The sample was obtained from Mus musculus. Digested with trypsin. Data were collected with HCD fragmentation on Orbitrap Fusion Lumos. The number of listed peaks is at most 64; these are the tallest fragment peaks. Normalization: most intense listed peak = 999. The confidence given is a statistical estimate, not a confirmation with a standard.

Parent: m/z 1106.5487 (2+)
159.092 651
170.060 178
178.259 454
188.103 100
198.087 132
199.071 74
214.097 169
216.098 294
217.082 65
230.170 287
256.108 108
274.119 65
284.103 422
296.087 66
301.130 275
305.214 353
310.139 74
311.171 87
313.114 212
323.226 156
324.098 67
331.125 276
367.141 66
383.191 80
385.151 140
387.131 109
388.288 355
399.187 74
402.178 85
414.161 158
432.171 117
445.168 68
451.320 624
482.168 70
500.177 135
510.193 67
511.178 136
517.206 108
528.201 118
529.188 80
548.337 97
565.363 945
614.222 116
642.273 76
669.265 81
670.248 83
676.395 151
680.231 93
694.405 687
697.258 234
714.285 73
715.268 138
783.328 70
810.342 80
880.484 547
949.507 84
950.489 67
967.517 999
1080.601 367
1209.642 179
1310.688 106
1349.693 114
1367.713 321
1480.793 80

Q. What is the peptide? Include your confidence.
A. WNTDNTLGTEISWENK(tmtpro)
Match confidence: very high, 99%

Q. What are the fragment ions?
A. 967.517 is y5 | 565.363 is y2 | 694.405 is y3 | 159.092 is imm(W) | 451.320 is y1 | 880.484 is y4 | 284.103 is b2-NH3 | 1080.601 is y6 | 305.214 is tag ion | 1367.713 is y9 | 216.098 is internal NT | 331.125 is internal NTD | 301.130 is b2 | 313.114 is internal NTD-H2O | 1209.642 is y7 | 676.395 is y3-H2O | 385.151 is b3-NH3 | 715.268 is b6-NH3 | 500.177 is b4-NH3 | 198.087 is internal NT-H2O | 432.171 is internal TDNT | 614.222 is b5-NH3 | 1349.693 is y9-H2O | 517.206 is b4 | 256.108 is internal SW-H2O | 1310.688 is y8 | 188.103 is internal NT-CO | 548.337 is y2-NH3 | 402.178 is b3 | 949.507 is y5-H2O | 1480.793 is y10 | 199.071 is internal TD-H2O | 714.285 is b6-H2O | 445.168 is internal NTDN | 950.489 is y5-NH3 | 217.082 is internal TD | 274.119 is internal SW

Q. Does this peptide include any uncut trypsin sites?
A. None.